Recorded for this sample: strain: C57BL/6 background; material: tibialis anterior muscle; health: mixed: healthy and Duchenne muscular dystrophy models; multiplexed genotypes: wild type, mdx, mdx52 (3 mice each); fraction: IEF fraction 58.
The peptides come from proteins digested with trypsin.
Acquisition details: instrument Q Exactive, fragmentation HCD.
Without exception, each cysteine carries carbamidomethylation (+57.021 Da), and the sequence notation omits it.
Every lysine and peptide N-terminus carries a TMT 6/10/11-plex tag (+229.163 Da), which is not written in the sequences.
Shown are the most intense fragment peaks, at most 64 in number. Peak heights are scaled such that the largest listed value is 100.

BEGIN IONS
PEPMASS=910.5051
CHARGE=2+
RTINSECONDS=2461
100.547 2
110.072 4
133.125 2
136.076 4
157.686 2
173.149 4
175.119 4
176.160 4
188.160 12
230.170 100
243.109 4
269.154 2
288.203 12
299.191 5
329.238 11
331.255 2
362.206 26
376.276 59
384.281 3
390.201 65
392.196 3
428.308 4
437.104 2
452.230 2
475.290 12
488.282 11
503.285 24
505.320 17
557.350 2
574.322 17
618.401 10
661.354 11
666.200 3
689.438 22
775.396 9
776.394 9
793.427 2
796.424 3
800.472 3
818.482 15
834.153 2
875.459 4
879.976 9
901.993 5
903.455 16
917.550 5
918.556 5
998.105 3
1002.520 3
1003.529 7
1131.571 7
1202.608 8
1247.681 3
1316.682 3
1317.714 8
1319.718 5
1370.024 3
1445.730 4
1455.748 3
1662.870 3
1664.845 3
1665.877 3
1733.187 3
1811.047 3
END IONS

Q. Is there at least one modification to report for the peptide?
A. No, nothing to report.

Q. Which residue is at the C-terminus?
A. That is lysine (K).

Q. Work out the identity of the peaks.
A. 376.28 y1+, 505.32 y2+, 618.40 y3+, 689.44 y4+, 818.48 y5+, 917.55 y6+, 1317.71 y10+, 390.20 b1+, 503.29 b2+, 574.32 b3+, 661.35 b4+, 775.40 b5+, 903.46 b6+, 1002.52 b7+, 1131.57 b8+, 1202.61 b9+, 800.47 y5-H2O+, 362.21 a1+, 475.29 a2+, 875.46 a6+, 901.99 prec-NH3++, 243.11 int(NQ), 230.17 intact tag, 918.56 y6+ iso1

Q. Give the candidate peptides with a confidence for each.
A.
1) CIASNQVEALEK | 0.99

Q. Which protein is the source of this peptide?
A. Leucine-rich PPR motif-containing protein, mitochondrial (Lrpprc, Q6PB66), residues 929 to 940.

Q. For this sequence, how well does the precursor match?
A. Theoretical m/z = 910.5030, thus error = +2.3 ppm.

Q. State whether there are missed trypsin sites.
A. There are none.